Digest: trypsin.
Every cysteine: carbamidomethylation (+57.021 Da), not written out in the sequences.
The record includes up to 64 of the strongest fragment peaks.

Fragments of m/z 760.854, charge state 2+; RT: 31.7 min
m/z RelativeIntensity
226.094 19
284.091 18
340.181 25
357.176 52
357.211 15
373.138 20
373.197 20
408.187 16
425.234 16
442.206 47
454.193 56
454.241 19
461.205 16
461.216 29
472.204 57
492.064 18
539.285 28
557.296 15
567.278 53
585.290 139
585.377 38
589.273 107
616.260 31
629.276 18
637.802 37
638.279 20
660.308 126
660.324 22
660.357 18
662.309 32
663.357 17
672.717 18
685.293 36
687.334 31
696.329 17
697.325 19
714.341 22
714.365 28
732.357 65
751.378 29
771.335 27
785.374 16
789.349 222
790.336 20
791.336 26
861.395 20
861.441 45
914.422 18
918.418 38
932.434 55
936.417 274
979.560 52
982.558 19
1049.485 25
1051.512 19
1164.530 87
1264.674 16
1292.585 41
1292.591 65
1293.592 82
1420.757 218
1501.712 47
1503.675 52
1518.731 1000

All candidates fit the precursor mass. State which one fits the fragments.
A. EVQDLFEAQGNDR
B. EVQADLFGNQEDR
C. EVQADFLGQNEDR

Result: A, EVQDLFEAQGNDR. b and y ions that find a matching peak: 14 for A, 4 for B and 4 for C.

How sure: 0.99
Annotated peaks: b(3) 357.176 | b(4)-H2O 454.193 | y(4) 461.205 | b(4) 472.204 | a(5) 557.296 | b(5)-H2O 567.278 | b(5) 585.290 | y(5) 589.273 | y(11)-NH3++ 638.279 | y(6) 660.308 | y(12)-H2O++ 687.334 | y(12)++ 696.329 | b(6)-H2O 714.341 | b(6) 732.357 | y(7)-H2O 771.335 | y(7) 789.349 | b(7) 861.395 | b(8)-H2O 914.422 | y(8)-H2O 918.418 | b(8) 932.434 | y(8) 936.417 | y(10) 1164.530 | y(11) 1292.585